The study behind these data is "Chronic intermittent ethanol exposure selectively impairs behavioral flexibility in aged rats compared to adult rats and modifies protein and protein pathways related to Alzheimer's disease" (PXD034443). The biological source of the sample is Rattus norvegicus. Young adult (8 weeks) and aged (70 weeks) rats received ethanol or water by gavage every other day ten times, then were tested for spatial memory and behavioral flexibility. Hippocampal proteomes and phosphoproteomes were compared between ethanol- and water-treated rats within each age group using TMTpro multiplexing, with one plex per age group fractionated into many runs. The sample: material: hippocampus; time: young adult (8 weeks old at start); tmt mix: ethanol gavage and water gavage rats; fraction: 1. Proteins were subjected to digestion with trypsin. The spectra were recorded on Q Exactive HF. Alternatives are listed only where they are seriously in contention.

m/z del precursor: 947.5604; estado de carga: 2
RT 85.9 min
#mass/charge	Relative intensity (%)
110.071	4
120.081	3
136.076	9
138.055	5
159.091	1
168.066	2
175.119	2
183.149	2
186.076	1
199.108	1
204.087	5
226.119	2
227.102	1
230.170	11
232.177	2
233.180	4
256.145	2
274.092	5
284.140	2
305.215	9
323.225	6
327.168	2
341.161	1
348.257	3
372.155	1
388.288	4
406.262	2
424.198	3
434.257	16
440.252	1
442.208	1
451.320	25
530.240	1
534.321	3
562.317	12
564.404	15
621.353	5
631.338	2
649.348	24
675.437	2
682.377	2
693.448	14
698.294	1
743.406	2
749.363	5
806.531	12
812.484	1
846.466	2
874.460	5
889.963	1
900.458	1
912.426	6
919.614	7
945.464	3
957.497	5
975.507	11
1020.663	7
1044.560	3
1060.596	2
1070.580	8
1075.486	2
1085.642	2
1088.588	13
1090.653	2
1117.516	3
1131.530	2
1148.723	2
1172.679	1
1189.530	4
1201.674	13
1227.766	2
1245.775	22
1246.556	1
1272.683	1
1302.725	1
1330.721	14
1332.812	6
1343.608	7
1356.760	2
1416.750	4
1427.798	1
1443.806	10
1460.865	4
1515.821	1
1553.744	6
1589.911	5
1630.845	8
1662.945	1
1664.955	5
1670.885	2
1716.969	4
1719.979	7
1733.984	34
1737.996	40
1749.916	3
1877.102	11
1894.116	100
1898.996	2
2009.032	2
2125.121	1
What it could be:
1. [+304.2071]-EQSPQTLLELK[+304.2071] - 99%
Chemical formula: C72[13C]14H146N16[15N]4O26
Monoisotopic mass: 1893.1068 Da
Error: -0.3 ppm
Matched intensity: 58%
Cleavages seen: 10 of 10
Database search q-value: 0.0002
Order not fixed by the main ion series: none
Peaks accounted for: intact tag 305.215, PQT internal 327.168, a1 406.262, b1 434.257, PQTL internal 440.252, y1 451.320, a2 534.321, b2 562.317, y2 564.404, a3 621.353, b3-H2O 631.338, b3 649.348, y3-H2O 675.437, PQTLLE internal 682.377, y3 693.448, y4 806.531, a5 846.466, b5 874.460, y5 919.614, b6-H2O 957.497, b6 975.507, y6 1020.663, a7 1060.596, b7-H2O 1070.580, b7 1088.588, y7 1148.723, b8 1201.674, y8-H2O 1227.766, y8 1245.775, a9 1302.725, b9 1330.721, y9 1332.812, b10 1443.806, y10 1460.865, precursor 1894.116